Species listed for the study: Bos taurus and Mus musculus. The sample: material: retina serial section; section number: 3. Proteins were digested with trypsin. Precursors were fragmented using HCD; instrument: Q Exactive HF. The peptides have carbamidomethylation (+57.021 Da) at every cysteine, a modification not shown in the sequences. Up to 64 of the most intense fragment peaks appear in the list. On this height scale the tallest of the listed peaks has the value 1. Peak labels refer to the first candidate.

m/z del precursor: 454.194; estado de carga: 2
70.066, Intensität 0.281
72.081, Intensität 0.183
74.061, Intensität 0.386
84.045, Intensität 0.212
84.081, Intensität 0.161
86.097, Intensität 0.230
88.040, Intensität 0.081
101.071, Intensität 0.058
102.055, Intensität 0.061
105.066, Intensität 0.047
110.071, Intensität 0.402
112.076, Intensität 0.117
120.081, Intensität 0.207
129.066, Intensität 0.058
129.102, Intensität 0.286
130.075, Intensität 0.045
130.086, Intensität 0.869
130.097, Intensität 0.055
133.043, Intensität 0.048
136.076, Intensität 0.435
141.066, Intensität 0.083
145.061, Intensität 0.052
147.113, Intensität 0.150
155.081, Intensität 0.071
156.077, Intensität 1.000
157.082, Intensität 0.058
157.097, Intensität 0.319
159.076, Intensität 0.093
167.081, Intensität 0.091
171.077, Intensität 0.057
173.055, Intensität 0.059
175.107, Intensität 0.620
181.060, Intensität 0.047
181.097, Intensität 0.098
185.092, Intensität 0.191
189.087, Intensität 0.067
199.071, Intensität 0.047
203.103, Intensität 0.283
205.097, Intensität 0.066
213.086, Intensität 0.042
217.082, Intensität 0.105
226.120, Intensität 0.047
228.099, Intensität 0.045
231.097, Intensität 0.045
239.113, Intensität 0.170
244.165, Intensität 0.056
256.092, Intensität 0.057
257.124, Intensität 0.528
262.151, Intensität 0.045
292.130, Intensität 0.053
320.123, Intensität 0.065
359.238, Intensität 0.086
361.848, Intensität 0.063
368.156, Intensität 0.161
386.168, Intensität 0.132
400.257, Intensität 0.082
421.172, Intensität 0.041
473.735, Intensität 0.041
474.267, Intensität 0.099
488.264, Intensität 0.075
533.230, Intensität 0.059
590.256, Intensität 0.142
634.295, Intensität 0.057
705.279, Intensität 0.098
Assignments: 156.077 = y1, 175.107 = a2, 257.124 = y2, 110.071 = imm H, 74.061 = a1, 203.103 = b2, 84.045 = imm E-H2O, 120.081 = imm F, 185.092 = b2-H2O, 239.113 = y2-H2O, 368.156 = y3-H2O, 590.256 = y5, 386.168 = y3, 217.082 = internal TD, 705.279 = y6, 88.040 = imm D, 189.087 = internal TD-CO, 205.097 = internal GF, 320.123 = internal DGF, 102.055 = imm E, 173.055 = internal DG, 533.230 = y4, 145.061 = internal DG-CO, 199.071 = internal TD-H2O, 231.097 = internal ET, 213.086 = internal ET-H2O, 421.172 = internal TDGF
Putative peptide: TTDGFETH
Conf.: 0.99
Runners-up: n/a
Modified residues: none
Elemental formula: C38H54N10O16
Bond coverage: 6 of 7
Source protein: Retinol dehydrogenase 12 (Rdh12, Q8BYK4)
Location: 136-143
Neutral mass: 906.373 Da
Cleavage: one end was not made by the enzyme